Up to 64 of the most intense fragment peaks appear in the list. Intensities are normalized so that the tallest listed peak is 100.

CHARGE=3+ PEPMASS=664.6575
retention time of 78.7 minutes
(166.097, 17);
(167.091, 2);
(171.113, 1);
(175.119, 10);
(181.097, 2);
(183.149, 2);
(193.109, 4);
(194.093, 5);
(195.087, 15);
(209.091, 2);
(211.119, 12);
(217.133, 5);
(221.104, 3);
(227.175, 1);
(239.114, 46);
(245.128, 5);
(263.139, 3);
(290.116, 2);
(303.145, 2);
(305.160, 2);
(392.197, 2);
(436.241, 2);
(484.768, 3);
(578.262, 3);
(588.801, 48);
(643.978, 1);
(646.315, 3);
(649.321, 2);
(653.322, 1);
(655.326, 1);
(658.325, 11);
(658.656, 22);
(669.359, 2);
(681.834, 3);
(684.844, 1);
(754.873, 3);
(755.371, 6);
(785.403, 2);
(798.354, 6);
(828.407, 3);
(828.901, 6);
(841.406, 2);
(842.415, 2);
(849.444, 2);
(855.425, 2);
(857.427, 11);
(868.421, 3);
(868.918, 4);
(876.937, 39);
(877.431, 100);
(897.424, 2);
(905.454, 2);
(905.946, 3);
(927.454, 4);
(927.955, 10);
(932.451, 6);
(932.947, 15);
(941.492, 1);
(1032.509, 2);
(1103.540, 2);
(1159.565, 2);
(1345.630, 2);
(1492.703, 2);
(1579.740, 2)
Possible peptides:
1) HTPFFAN(+0.98)YRPQFYFR 0.99
Mods: deamidation on N7; Elemental formula: C98H126N24O22; Calculated monoisotopic mass: 1990.9479 Da; Share of listed intensity explained: 64%; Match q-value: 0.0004; From protein: Elongation factor Tu (tuf1, A1B002); Measured neutral mass: 1990.951 Da; Order not shown by the fragments: Y8-R9, P10-F14
Annotated peaks: 175.12 y1, 211.12 a2, 217.13 PF-28 internal, 221.10 b2-18, 239.11 b2, 245.13 PF internal, 305.16 y2-17, 392.20 PFF internal, 578.26 PFFAN(+0.98) internal, 588.80 y8(2+), 646.32 y9(2+), 658.66 p-18(3+), 681.83 y10(2+), 755.37 y11(2+), 798.35 b7-18, 828.90 y12(2+), 857.43 y6, 868.92 y13-17(2+), 877.43 y13(2+), 927.96 y14(2+), 1159.57 y8-17, 1345.63 y10-17, 1492.70 y11-17

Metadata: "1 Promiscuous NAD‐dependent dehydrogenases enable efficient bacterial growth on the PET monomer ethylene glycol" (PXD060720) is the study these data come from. The sample derives from Paracoccus denitrificans SD1. Recorded for this sample: material: cells. Protein cleavage by trypsin. Instrument: Orbitrap Exploris 480, HCD.